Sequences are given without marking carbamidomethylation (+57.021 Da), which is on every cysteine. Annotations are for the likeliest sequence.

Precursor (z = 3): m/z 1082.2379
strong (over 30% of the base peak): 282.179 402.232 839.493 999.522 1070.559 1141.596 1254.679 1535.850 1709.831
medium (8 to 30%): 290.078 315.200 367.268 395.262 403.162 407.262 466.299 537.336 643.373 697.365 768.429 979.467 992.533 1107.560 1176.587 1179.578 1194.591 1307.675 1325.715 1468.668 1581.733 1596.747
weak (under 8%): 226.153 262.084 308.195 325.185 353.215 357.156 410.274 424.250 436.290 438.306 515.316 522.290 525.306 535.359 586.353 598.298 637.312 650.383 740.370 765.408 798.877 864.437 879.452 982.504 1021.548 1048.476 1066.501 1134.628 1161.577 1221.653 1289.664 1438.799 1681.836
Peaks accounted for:
y3: 315.20
y4: 402.23
y5: 515.32
y6: 586.35
y7: 643.37
y9: 839.49
y10: 999.52
y11: 1070.56
y12: 1141.60
y13: 1254.68
y14: 1325.72
y15: 1438.80
y16: 1535.85
y16^2+: 768.43
b2: 226.15
b4: 436.29
b5: 535.36
b6: 650.38
b7: 765.41
b8: 879.45
b9: 992.53
b10: 1107.56
b11: 1194.59
b12: 1307.68
b14: 1596.75
b14^2+: 798.88
b15: 1709.83
y10-17: 982.50
b11-18: 1176.59
b12-18: 1289.66
a15: 1681.84
int(CE-28): 262.08
int(PLA): 282.18
int(CE): 290.08
int(PPI): 308.20
int(PVGA): 325.19
int(CPV): 357.16
int(IPLA): 395.26
int(ICE): 403.16
int(PPIV): 407.26
int(PLAIA): 466.30
int(PPIVD): 522.29
int(PLAIAA): 537.34
int(PPIVDD): 637.31
Assignment: KPPIVDDNIDSICEIPLAIAACPVGAISPAK (near certain)
PTMs: only the fixed ones
Theoretical neutral mass: 3243.6883 Da
Bond coverage: 24 of 30
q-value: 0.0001
Protein: Dissimilatory sulfite reductase beta subunit (Moth_1600, Q2RI33)
Position in protein: 212-242
Observed mass: 3243.692 Da
Order not fixed by the main ion series: K1-P2, P3-I4, C13-E14, P23-V24, P29-K31

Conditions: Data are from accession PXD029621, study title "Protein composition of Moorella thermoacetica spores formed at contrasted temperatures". The biological source of the sample is Moorella thermoacetica ATCC 39073. The proteins underwent trypsin digestion. Precursors were fragmented using HCD; instrument: Exactive Plus.